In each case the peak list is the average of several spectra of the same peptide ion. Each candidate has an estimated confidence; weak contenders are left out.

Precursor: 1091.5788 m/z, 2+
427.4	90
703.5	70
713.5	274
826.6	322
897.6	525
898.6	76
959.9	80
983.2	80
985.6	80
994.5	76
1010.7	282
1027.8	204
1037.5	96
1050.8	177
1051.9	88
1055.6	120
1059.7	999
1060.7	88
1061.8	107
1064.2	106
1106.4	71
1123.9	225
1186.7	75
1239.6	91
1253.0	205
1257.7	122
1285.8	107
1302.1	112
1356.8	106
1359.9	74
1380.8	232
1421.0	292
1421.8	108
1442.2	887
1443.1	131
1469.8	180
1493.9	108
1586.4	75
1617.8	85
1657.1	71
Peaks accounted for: 713.5 (y_6) | 826.6 (y_7) | 897.6 (y_8) | 898.6 (y_8 isotope) | 1010.7 (y_9) | 1059.7 (b_9) | 1060.7 (b_9 isotope) | 1123.9 (y_10) | 1253.0 (y_11) | 1285.8 (b_11) | 1356.8 (b_12) | 1380.8 (y_12) | 1469.8 (b_13) | 1493.9 (y_13) | 1657.1 (y_14)
Candidate: VPDVDYIQELLAIQQQGPR
ID confidence: 0.99
PTMs: none
Calculated monoisotopic mass: 2181.1430 Da
Explained intensity: 52%
Cleavages seen: 9 of 18
Order taken from the database: V1-D5, Q14-R19

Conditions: Sample organism: Arabidopsis thaliana. Which fragmentation method? CID. The fragment scans are low resolution (about ±0.5 m/z).